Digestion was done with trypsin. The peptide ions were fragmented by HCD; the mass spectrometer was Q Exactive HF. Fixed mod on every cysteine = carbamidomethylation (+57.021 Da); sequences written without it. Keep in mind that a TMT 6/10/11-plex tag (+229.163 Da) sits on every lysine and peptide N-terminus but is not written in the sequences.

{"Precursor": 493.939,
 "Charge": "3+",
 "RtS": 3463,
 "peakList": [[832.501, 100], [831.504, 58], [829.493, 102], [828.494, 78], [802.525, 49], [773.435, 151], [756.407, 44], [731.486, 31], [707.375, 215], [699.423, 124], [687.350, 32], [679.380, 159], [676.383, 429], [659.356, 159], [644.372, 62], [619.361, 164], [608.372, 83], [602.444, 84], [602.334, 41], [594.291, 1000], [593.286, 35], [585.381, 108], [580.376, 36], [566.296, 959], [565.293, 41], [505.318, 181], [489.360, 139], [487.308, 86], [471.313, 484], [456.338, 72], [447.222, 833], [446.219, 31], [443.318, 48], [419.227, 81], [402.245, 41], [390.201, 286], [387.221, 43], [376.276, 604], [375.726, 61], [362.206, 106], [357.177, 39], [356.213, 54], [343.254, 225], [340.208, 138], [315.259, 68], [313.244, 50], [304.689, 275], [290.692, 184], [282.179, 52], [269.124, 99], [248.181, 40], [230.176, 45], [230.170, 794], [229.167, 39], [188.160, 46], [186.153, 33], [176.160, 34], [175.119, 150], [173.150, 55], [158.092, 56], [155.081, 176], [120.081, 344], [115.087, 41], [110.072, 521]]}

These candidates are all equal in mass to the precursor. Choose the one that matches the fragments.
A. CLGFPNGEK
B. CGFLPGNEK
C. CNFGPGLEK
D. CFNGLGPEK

B. Count of matched b and y ions: 7 for A, 10 for B, 4 for C and 4 for D.

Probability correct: 0.99
Peaks accounted for:
376.276  y1
505.318  y2
619.361  y3
676.383  y4
773.435  y5
387.221  y5^2
390.201  b1
447.222  b2
594.291  b3
707.375  b4
487.308  y2-H2O
602.334  y3-NH3
659.356  y4-NH3
756.407  y5-NH3
362.206  a1
419.227  a2
566.296  a3
679.380  a4
155.081  int PG
269.124  int PGN
120.081  imm F
230.170  whole tag
Probable co-eluting peptide: LQHAAELIK (3+), giving b2 471.313, y2 489.360, y3 602.444, b3 608.372, y4 731.486, y5 802.525